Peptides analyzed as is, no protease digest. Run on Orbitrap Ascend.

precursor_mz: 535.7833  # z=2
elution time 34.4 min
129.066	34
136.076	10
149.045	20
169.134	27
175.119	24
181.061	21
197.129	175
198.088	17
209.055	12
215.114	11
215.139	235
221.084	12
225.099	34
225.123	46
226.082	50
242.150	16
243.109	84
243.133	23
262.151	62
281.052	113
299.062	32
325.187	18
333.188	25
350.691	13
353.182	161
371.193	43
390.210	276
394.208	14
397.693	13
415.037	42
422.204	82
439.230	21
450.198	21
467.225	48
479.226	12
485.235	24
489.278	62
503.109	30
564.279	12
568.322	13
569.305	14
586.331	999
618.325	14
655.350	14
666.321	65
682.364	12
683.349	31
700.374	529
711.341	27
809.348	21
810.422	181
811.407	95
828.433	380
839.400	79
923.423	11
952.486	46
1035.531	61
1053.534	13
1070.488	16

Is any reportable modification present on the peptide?
Nope.

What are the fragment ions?
175.119 y(1) +R
262.151 y(2) +S
333.188 y(3) +A
390.210 y(4) +G
489.278 y(5) +V
586.331 y(6) +P
700.374 y(7) +N
350.691 y(7)^2+
828.433 y(8) +Q
243.133 b(2) +EI
371.193 b(3) +Q
485.235 b(4) +N
568.322 y(6)-H2O
569.305 y(6)-NH3
682.364 y(7)-H2O
683.349 y(7)-NH3
810.422 y(8)-H2O
811.407 y(8)-NH3
225.123 b(2)-H2O
353.182 b(3)-H2O
467.225 b(4)-H2O
564.279 b(5)-H2O
215.139 a(2)
129.066 GA internal
169.134 PV-CO internal
197.129 PV internal
215.114 QN-CO internal
242.150 IQ internal
243.109 QN internal
325.187 PVGA internal
439.230 QNPV internal

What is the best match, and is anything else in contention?
1. EIQNPVGASR: 0.99

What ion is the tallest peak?
m/z 586.331 is due to y(6), that is, the last 6 residues (PVGASR), charge 1+.

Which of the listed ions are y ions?
y1, y2, y3, y4, y5, y6, y7 and y8.